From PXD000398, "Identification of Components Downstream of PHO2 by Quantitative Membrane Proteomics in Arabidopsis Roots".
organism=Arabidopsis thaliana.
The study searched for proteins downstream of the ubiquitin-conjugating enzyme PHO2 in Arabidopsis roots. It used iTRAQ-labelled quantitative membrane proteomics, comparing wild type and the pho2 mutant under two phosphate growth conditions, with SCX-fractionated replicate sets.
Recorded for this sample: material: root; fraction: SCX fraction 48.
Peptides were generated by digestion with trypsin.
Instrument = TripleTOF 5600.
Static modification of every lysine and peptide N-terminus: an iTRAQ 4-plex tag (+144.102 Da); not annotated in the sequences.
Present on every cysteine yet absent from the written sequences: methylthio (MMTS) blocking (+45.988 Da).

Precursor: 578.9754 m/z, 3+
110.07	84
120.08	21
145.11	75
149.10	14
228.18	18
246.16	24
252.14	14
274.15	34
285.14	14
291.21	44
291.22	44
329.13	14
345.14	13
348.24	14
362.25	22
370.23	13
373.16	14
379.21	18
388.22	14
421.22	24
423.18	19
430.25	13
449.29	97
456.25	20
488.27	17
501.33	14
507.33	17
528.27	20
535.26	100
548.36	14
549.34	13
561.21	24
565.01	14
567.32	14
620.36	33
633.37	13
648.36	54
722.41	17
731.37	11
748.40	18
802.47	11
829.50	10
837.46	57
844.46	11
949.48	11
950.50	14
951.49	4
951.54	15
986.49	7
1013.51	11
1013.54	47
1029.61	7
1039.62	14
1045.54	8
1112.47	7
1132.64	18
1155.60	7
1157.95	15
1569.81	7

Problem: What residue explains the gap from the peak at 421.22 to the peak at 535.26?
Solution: The gap amounts to 114.04; the matching residue is asparagine (N) at residue mass 114.04.

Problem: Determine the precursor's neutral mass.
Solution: 1733.904 Da. Working: subtract the proton mass 1.00728 from the m/z, then multiply by 3.

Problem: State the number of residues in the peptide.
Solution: 13 residues.

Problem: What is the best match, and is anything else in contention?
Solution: EFNIHLDSSVSAK (confidence 0.99)

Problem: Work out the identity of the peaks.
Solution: Imm-F 120.08; intact tag 145.11; a1 246.16; b1 274.15; y2 362.25; b2 421.22; y3 449.29; b3 535.26; y4 548.36; y6 722.41; y7 837.46; b7 1013.51